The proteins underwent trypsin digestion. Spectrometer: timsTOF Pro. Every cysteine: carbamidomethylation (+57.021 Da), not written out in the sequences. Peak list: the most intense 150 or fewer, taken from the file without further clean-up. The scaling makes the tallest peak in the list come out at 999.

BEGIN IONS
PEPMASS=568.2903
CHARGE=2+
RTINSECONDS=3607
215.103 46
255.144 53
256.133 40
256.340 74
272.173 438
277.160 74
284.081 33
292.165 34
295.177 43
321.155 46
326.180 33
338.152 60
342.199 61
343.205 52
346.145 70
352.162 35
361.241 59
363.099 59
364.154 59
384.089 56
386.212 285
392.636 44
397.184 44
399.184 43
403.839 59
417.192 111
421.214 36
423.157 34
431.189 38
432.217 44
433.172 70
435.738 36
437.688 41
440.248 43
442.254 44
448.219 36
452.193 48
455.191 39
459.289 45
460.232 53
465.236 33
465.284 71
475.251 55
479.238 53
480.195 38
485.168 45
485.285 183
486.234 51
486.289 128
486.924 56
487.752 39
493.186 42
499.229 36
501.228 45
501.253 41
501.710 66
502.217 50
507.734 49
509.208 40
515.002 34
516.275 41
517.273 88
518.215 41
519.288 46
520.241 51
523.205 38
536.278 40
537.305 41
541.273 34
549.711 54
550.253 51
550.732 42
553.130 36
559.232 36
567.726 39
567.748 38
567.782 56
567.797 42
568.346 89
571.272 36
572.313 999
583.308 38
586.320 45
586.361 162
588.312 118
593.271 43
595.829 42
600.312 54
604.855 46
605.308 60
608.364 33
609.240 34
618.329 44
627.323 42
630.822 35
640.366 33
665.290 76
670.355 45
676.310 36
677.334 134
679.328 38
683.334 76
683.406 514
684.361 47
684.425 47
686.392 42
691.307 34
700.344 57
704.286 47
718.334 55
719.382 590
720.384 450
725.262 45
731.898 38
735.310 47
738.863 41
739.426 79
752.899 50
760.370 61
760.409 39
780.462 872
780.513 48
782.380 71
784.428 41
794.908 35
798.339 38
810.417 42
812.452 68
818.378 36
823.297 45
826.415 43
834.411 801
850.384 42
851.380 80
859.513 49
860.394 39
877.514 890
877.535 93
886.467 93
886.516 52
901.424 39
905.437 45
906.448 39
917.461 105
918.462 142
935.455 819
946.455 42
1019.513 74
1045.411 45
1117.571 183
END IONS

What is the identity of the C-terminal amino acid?
Arginine, written R.

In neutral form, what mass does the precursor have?
Using (m/z − 1.00728) × 2, the mass is 1134.566 Da.

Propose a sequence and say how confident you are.
- SLTDFSVNPR (prob. 0.99)

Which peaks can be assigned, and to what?
mz,ion
255.14,y2-NH3
272.17,y2
386.21,y3
399.18,b4-H2O
417.19,b4
448.22,FSVN internal
485.29,y4
572.31,y5
719.38,y6
720.38,y6 M+1
834.41,y7
917.46,y8-H2O
935.46,y8

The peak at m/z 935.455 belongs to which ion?
m/z 935.455 is due to y8, that is, the last 8 residues (TDFSVNPR), charge 1+.

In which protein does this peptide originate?
Meiotically up-regulated gene 61 protein (mug61, O13712), residues 760 to 769.

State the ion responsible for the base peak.
m/z 572.313 is y5: the last 5 residues (SVNPR), charge 1+.